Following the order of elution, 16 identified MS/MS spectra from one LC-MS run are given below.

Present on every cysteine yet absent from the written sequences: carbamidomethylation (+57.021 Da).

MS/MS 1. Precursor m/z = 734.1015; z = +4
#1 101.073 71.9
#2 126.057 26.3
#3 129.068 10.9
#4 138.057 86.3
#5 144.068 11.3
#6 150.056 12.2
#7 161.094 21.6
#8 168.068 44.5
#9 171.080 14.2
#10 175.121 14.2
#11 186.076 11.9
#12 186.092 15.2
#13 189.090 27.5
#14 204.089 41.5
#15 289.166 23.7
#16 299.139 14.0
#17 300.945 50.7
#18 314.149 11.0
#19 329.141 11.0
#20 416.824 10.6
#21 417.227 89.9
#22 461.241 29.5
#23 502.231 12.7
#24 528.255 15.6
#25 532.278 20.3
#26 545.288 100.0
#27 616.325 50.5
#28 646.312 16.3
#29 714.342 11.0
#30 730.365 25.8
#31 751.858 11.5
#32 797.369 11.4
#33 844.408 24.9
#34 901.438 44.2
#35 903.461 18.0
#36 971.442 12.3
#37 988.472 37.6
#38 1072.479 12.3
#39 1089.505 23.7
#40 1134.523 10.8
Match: TSQGQSSNTSRPAAQGQGTTSGNNAQGANR
Conf.: 0.90
Lower-ranked matches: none in contention
Labelled peaks:
  175.121 y(1)
  289.166 y(2)
  417.227 y(4)
  545.288 y(5)
  616.325 y(6)
  730.365 y(7)
  844.408 y(8)
  901.438 y(9)
  988.472 y(10)
  1089.505 y(11)
  189.090 b(2)
  502.231 b(5)
  1134.523 b(11)
  528.255 y(5)-NH3
  971.442 y(10)-NH3
  1072.479 y(11)-NH3
  171.080 b(2)-H2O
  299.139 b(3)-H2O
  161.094 a(2)
  129.068 GA internal
  314.149 QGQ internal
  101.073 imm Q

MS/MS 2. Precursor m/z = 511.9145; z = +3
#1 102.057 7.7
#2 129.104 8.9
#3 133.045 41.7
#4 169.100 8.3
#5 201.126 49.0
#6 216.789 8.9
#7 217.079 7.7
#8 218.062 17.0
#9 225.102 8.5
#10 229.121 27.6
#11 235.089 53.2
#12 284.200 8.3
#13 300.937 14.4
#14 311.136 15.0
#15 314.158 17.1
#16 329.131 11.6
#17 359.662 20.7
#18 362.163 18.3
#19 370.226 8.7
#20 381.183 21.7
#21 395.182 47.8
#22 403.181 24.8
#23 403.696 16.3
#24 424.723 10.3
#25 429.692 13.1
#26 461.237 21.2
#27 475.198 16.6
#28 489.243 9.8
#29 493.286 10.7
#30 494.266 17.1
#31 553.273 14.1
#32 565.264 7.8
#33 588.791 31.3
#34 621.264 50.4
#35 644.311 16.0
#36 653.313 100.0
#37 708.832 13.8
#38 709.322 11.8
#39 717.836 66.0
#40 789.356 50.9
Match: VEEAQESTEAERR
Conf.: 0.99
Lower-ranked matches: none in contention
Labelled peaks:
  424.723 y(7)²⁺
  489.243 y(8)²⁺
  553.273 y(9)²⁺
  588.791 y(10)²⁺
  653.313 y(11)²⁺
  717.836 y(12)²⁺
  229.121 b(2)
  644.311 y(11)-H2O²⁺
  708.832 y(12)-H2O²⁺
  709.322 y(12)-NH3²⁺
  201.126 a(2)
  102.057 imm E

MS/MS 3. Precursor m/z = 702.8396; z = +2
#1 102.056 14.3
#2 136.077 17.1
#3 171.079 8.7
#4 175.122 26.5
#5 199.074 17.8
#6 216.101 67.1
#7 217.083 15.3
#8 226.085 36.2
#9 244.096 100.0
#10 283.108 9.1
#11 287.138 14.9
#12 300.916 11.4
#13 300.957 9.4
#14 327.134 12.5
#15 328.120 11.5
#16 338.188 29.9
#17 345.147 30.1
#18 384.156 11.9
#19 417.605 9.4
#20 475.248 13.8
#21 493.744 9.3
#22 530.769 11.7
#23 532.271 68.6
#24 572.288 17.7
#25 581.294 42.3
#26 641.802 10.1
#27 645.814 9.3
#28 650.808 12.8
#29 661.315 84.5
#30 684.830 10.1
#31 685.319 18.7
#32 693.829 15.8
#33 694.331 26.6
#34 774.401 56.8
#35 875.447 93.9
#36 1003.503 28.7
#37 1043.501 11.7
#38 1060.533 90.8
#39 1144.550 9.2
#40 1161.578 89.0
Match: NETGQTIEGHYR
Conf.: 0.99
Lower-ranked matches: none in contention
Labelled peaks:
  175.122 y(1)
  338.188 y(2)
  475.248 y(3)
  532.271 y(4)
  661.315 y(5)
  774.401 y(6)
  875.447 y(7)
  1003.503 y(8)
  1060.533 y(9)
  530.769 y(9)²⁺
  1161.578 y(10)
  581.294 y(10)²⁺
  645.814 y(11)²⁺
  244.096 b(2)
  345.147 b(3)
  493.744 y(8)-NH3²⁺
  1043.501 y(9)-NH3
  1144.550 y(10)-NH3
  572.288 y(10)-H2O²⁺
  226.085 b(2)-H2O
  327.134 b(3)-H2O
  328.120 b(3)-NH3
  384.156 b(4)-H2O
  216.101 a(2)
  693.829 prec-H2O²⁺
  694.331 prec-NH3²⁺
  287.138 TGQ internal
  102.056 imm E
  136.077 imm Y

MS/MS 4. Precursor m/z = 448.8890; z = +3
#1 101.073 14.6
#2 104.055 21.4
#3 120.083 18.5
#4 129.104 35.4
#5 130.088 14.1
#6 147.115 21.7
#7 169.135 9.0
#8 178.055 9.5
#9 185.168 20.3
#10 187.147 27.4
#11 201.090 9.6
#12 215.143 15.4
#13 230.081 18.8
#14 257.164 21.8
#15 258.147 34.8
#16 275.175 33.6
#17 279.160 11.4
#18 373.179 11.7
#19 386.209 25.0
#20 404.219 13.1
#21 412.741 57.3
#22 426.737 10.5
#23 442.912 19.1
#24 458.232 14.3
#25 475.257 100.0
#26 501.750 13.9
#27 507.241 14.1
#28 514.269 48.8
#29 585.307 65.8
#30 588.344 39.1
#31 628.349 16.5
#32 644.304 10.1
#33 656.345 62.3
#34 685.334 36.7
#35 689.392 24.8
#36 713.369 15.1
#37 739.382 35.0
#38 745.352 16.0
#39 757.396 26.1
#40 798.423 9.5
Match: DNISAVTHCATR
Conf.: 0.90
Lower-ranked matches: none in contention
Labelled peaks:
  507.241 y(4)
  644.304 y(5)
  745.352 y(6)
  373.179 y(6)²⁺
  458.232 y(8)²⁺
  501.750 y(9)²⁺
  230.081 b(2)

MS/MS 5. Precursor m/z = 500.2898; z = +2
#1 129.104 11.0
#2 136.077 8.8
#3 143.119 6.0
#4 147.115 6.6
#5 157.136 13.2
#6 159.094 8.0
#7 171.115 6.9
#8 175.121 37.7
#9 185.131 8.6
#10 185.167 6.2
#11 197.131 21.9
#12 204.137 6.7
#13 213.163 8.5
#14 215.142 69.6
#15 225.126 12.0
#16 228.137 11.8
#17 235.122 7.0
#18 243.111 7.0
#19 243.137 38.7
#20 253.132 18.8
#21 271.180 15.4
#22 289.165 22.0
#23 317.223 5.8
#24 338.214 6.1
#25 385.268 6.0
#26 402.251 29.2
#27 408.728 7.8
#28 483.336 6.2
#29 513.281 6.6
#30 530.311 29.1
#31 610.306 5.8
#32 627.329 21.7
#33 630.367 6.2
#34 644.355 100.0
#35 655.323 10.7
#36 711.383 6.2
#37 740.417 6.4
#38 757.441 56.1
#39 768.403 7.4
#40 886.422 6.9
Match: ELINQLNR
Conf.: 0.99
Lower-ranked matches: none in contention
Labelled peaks:
  175.121 y(1)
  289.165 y(2)
  402.251 y(3)
  530.311 y(4)
  644.355 y(5)
  757.441 y(6)
  243.137 b(2)
  513.281 y(4)-NH3
  627.329 y(5)-NH3
  740.417 y(6)-NH3
  225.126 b(2)-H2O
  338.214 b(3)-H2O
  215.142 a(2)
  228.137 IN internal
  243.111 NQ internal

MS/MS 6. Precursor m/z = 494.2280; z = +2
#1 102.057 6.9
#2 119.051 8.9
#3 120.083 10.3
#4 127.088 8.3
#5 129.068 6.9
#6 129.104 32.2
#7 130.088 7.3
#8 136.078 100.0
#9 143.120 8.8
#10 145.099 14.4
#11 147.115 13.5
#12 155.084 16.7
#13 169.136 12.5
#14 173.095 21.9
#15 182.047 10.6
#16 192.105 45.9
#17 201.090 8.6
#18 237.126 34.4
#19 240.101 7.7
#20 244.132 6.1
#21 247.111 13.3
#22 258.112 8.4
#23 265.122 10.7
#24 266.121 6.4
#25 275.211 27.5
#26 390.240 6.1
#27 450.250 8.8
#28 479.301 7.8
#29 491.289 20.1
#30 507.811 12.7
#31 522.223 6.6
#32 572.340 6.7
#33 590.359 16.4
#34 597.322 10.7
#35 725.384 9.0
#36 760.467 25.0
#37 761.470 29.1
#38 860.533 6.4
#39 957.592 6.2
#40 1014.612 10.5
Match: DM(+15.99)QFFGAR
Conf.: 0.90
Lower-ranked matches: none in contention
Labelled peaks:
  450.250 y(4)
  597.322 y(5)
  725.384 y(6)
  120.083 imm F

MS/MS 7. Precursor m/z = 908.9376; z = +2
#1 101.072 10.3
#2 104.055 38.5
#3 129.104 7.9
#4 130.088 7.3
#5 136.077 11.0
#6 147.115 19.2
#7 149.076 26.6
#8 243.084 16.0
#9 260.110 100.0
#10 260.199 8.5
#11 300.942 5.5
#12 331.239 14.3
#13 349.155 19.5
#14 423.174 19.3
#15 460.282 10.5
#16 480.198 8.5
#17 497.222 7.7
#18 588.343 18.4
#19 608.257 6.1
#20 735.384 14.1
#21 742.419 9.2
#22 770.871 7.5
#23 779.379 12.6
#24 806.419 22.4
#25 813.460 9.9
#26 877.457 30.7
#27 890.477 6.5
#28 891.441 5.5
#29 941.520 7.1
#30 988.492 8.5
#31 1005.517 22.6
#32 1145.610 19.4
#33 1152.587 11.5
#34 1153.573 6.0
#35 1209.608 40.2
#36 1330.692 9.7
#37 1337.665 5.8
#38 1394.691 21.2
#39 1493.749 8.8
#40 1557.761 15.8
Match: MQYGQGFQAAM(+15.99)GAEAIK
Conf.: 0.99
Lower-ranked matches: none in contention
Labelled peaks:
  147.115 y(1)
  260.199 y(2)
  331.239 y(3)
  460.282 y(4)
  588.343 y(6)
  735.384 y(7)
  806.419 y(8)
  877.457 y(9)
  1005.517 y(10)
  1152.587 y(11)
  1209.608 y(12)
  1337.665 y(13)
  1394.691 y(14)
  1557.761 y(15)
  779.379 y(15)²⁺
  260.110 b(2)
  423.174 b(3)
  480.198 b(4)
  608.257 b(5)
  129.104 y(1)-H2O
  130.088 y(1)-NH3
  742.419 y(8)-CH4SO
  813.460 y(9)-CH4SO
  941.520 y(10)-CH4SO
  988.492 y(10)-NH3
  1145.610 y(12)-CH4SO
  1330.692 y(14)-CH4SO
  1493.749 y(15)-CH4SO
  770.871 y(15)-NH3²⁺
  243.084 b(2)-NH3
  349.155 QYG internal
  101.072 imm Q
  104.055 imm M
  136.077 imm Y

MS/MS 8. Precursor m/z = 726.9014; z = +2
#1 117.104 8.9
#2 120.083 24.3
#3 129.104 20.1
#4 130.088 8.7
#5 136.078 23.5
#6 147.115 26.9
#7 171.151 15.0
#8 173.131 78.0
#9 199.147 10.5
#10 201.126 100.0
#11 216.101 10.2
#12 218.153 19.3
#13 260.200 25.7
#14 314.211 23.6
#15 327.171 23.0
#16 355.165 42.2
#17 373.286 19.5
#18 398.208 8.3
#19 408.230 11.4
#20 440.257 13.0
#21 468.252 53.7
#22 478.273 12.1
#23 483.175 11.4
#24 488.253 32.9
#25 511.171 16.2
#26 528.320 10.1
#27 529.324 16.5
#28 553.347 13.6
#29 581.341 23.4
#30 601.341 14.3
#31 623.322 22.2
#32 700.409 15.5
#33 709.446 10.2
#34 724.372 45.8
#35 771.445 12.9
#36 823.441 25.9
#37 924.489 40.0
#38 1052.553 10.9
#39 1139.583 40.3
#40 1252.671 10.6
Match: SIISQTVTSQNFK
Conf.: 0.99
Lower-ranked matches: none in contention
Labelled peaks:
  147.115 y(1)
  408.230 y(3)
  623.322 y(5)
  724.372 y(6)
  823.441 y(7)
  924.489 y(8)
  1052.553 y(9)
  1139.583 y(10)
  1252.671 y(11)
  201.126 b(2)
  314.211 b(3)
  129.104 y(1)-H2O
  130.088 y(1)-NH3
  173.131 a(2)
  216.101 SQ internal
  120.083 imm F

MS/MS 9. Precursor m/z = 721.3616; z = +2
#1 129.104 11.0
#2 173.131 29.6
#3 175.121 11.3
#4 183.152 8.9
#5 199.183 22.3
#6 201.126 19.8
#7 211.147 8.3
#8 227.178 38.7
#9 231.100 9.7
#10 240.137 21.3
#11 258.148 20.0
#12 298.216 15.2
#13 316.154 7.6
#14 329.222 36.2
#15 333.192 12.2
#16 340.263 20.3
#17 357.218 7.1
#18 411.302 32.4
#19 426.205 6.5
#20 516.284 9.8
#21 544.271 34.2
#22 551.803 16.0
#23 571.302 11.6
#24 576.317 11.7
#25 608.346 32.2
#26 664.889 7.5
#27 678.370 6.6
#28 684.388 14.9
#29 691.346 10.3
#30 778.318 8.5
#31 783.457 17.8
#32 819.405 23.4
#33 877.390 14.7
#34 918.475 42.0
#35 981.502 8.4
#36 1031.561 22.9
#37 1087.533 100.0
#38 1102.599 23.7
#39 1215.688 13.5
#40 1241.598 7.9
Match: SIDADYVM(+15.99)VTVGR
Conf.: 0.90
Lower-ranked matches: none in contention
Labelled peaks:
  175.121 y(1)
  678.370 y(6)
  1241.598 y(11)
  201.126 b(2)
  316.154 b(3)
  173.131 a(2)
Probably mixed in: LLLAIVQDKDSAR, 2+, precursor 721.43. Ions: b(2) 227.178, y(3) 333.192, b(3) 340.263, b(4) 411.302, y(5) 576.317, y(6) 691.346, y(7) 819.405, y(8) 918.475, y(9) 1031.561, y(10) 1102.599, y(11) 1215.688

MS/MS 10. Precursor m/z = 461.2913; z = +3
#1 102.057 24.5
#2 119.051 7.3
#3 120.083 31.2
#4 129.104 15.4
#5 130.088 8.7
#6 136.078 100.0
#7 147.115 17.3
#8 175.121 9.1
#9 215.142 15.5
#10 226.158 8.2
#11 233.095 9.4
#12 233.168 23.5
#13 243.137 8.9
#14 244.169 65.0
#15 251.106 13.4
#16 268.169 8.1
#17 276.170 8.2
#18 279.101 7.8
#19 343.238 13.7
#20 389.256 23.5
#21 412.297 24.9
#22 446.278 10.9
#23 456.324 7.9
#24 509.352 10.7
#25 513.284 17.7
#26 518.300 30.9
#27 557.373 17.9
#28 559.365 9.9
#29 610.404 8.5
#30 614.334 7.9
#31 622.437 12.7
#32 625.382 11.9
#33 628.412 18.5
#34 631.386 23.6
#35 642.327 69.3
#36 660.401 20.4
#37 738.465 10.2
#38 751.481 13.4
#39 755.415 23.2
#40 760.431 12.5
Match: KVIAPLELELTR
Conf.: 0.99
Lower-ranked matches: none in contention
Labelled peaks:
  175.121 y(1)
  276.170 y(2)
  389.256 y(3)
  518.300 y(4)
  631.386 y(5)
  760.431 y(6)
  412.297 b(4)
  509.352 b(5)
  622.437 b(6)
  751.481 b(7)
  102.057 imm E
Probably mixed in: NRIEELATLVPK, 3+, precursor 461.61. Ions: y(1) 147.115, y(2) 244.169, y(3) 343.238, y(4) 456.324, b(4) 513.284, y(5) 557.373, y(6) 628.412, b(5) 642.327, b(6) 755.415

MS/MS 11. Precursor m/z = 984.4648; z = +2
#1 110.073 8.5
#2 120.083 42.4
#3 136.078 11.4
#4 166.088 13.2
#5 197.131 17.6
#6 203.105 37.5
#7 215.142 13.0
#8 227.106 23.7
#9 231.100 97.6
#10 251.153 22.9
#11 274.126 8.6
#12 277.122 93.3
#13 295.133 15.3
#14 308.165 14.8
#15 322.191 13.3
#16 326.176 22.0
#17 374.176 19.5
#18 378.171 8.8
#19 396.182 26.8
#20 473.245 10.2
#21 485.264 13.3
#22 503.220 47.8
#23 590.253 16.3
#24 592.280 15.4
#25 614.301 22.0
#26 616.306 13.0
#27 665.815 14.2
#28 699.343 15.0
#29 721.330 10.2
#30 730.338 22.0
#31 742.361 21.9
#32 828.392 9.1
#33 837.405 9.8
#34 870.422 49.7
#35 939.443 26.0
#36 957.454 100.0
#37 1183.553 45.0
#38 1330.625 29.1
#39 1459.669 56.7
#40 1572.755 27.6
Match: HLAYEQQSPEFEITEF
Conf.: 0.99
Lower-ranked matches: none in contention
Labelled peaks:
  166.088 y(1)
  295.133 y(2)
  396.182 y(3)
  251.153 b(2)
  322.191 b(3)
  614.301 b(5)
  742.361 b(6)
  870.422 b(7)
  957.454 b(8)
  1183.553 b(10)
  592.280 b(10)²⁺
  1330.625 b(11)
  665.815 b(11)²⁺
  1459.669 b(12)
  730.338 b(12)²⁺
  1572.755 b(13)
  837.405 b(14)²⁺
  277.122 y(2)-H2O
  378.171 y(3)-H2O
  939.443 b(8)-H2O
  721.330 b(12)-H2O²⁺
  828.392 b(14)-H2O²⁺
  197.131 IT-H2O internal
  203.105 TE-CO internal
  215.142 IT internal
  227.106 PE internal
  231.100 TE internal
  374.176 PEF internal
  503.220 PEFE internal
  616.306 PEFEI internal
  110.073 imm H
  120.083 imm F
  136.078 imm Y

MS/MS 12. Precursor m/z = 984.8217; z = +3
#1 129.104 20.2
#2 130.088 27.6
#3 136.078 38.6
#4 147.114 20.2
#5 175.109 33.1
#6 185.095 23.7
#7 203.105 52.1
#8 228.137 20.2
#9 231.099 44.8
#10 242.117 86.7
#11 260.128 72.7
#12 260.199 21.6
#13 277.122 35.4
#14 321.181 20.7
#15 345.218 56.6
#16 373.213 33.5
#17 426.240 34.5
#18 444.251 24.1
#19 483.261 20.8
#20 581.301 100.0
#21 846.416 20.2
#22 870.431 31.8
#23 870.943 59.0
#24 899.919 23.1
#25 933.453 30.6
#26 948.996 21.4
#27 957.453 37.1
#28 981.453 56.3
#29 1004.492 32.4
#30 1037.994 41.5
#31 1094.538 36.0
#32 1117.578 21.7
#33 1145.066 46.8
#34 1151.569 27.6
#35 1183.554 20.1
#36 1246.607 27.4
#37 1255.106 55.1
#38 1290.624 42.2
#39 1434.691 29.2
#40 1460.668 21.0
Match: TTGLAGYTLLYNSYGMELASHQPYSSK
Conf.: 0.99
Lower-ranked matches: none in contention
Labelled peaks:
  147.114 y(1)
  321.181 y(3)
  581.301 y(5)
  846.416 y(7)
  933.453 y(8)
  1004.492 y(9)
  1117.578 y(10)
  1434.691 y(13)
  899.919 y(16)²⁺
  981.453 y(17)²⁺
  1037.994 y(18)²⁺
  1094.538 y(19)²⁺
  1145.066 y(20)²⁺
  1255.106 y(22)²⁺
  1290.624 y(23)²⁺
  203.105 b(2)
  260.128 b(3)
  373.213 b(4)
  444.251 b(5)
  129.104 y(1)-H2O
  130.088 y(1)-NH3
  185.095 b(2)-H2O
  242.117 b(3)-H2O
  426.240 b(5)-H2O
  483.261 b(6)-H2O
  175.109 a(2)
  345.218 a(4)
  136.078 imm Y

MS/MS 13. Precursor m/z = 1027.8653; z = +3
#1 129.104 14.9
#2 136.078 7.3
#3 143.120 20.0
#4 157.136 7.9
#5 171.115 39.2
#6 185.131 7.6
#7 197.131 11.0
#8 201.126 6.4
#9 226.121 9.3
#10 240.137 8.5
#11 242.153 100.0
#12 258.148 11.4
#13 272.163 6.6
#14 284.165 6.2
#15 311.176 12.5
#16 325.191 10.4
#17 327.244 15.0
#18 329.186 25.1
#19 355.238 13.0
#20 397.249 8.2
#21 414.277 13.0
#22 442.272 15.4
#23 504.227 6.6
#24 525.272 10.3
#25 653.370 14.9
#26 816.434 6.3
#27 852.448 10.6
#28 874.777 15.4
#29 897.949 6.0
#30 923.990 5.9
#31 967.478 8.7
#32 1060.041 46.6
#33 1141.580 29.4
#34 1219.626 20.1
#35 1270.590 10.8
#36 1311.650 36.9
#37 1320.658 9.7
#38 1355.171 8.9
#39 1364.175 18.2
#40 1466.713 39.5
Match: GLALSW(+15.99)GVYPQVAEKPVSTDDMFNLATR
Conf.: 0.90
Lower-ranked matches: none in contention
Labelled peaks:
  852.448 y(7)
  967.478 y(8)
  1270.590 y(11)
  1466.713 y(13)
  897.949 y(16)²⁺
  1060.041 y(19)²⁺
  1141.580 y(20)²⁺
  1219.626 y(22)²⁺
  1320.658 y(23)²⁺
  1364.175 y(24)²⁺
  171.115 b(2)
  242.153 b(3)
  355.238 b(4)
  442.272 b(5)
  1311.650 b(24)²⁺
  1355.171 y(24)-H2O²⁺
  143.120 a(2)
  327.244 a(4)
  414.277 a(5)
  157.136 LA-CO internal
  185.131 LA internal
  197.131 PV internal
  201.126 LS internal
  226.121 PQ internal
  240.137 EK-H2O internal
  258.148 EK internal
  272.163 ALS internal
  284.165 PVS internal
  311.176 AEK-H2O internal
  325.191 PQV internal
  329.186 AEK internal
  525.272 PQVAE internal
  653.370 PQVAEK internal
  136.078 imm Y

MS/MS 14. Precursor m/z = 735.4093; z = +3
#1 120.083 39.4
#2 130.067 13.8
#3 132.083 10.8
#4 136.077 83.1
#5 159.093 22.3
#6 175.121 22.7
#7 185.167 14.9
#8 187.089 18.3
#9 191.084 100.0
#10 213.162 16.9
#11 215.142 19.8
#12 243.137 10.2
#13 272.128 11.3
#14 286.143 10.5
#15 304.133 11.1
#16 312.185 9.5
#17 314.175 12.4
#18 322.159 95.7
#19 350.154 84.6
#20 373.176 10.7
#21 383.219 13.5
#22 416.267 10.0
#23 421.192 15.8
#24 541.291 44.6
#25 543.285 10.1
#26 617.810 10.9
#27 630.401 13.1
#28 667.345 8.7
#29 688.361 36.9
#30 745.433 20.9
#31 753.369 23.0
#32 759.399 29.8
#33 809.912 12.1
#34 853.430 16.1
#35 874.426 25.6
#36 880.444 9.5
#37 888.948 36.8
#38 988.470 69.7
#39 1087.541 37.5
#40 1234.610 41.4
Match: ELALPNHLTVEEIDTLIQR
Conf.: 0.90
Lower-ranked matches: none in contention
Labelled peaks:
  175.121 y(1)
  416.267 y(3)
  630.401 y(5)
  745.433 y(6)
  243.137 b(2)
  314.175 b(3)
  215.142 a(2)

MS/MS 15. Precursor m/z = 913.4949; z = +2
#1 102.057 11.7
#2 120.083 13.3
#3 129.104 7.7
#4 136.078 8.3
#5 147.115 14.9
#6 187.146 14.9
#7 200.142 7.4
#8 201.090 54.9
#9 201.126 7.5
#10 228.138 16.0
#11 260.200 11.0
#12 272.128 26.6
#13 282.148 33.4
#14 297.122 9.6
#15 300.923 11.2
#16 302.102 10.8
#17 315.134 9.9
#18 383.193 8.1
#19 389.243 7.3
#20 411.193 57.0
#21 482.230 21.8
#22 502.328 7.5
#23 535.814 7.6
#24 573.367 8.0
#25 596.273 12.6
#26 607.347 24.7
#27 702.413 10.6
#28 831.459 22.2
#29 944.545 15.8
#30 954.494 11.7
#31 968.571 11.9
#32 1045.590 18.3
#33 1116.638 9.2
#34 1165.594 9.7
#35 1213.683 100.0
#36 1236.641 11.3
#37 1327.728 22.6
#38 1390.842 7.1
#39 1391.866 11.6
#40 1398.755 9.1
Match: QVAEANPATLEEALEIK
Conf.: 0.99
Lower-ranked matches: none in contention
Labelled peaks:
  147.115 y(1)
  260.200 y(2)
  389.243 y(3)
  502.328 y(4)
  573.367 y(5)
  702.413 y(6)
  831.459 y(7)
  944.545 y(8)
  1045.590 y(9)
  1116.638 y(10)
  1213.683 y(11)
  607.347 y(11)²⁺
  1327.728 y(12)
  1398.755 y(13)
  228.138 b(2)
  129.104 y(1)-H2O
  282.148 b(3)-NH3
  411.193 b(4)-NH3
  482.230 b(5)-NH3
  596.273 b(6)-NH3
  200.142 a(2)
  201.090 AE internal
  272.128 AEA internal
  297.122 EAN-H2O internal
  315.134 EAN internal
  102.057 imm E

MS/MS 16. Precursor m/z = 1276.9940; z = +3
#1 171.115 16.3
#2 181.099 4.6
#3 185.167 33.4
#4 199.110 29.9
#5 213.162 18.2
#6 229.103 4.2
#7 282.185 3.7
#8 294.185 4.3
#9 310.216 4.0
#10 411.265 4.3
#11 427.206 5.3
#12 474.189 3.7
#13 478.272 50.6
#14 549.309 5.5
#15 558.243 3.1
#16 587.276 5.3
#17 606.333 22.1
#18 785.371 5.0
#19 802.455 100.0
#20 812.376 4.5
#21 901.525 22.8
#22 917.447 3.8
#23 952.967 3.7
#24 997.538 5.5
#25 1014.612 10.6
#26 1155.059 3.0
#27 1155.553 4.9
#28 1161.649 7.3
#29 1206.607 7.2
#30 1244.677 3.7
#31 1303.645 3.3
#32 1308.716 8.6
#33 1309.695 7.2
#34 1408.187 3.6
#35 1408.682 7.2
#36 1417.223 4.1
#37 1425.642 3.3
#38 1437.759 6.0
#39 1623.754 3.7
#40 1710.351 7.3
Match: VLPTPMMNIINGGSHSDAPIAFQEFM(+15.99)IVPVGAPSFK
Conf.: 0.90
Lower-ranked matches: none in contention
Labelled peaks:
  294.185 y(2)
  478.272 y(4)
  549.309 y(5)
  606.333 y(6)
  802.455 y(8)
  901.525 y(9)
  1014.612 y(10)
  1161.649 y(11)
  1308.716 y(12)
  1437.759 y(13)
  213.162 b(2)
  310.216 b(3)
  411.265 b(4)
  997.538 b(9)
  1408.187 b(26)²⁺
  185.167 a(2)
  171.115 PT-CO internal
  181.099 PT-H2O internal
  199.110 PT internal
  229.103 PM internal
  282.185 API internal
  427.206 PTPM internal
  474.189 PMMN internal
  587.276 PMMNI internal
  1408.682 b(26)²⁺ iso1

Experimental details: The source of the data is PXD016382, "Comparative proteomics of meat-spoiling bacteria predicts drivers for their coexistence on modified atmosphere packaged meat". Conditions of this sample: material: bacterial cells; medium: meat simulation medium; time: exponential growth phase. Enzyme used for proteolysis: trypsin. Which instrument and fragmentation? Q Exactive HF-X and HCD.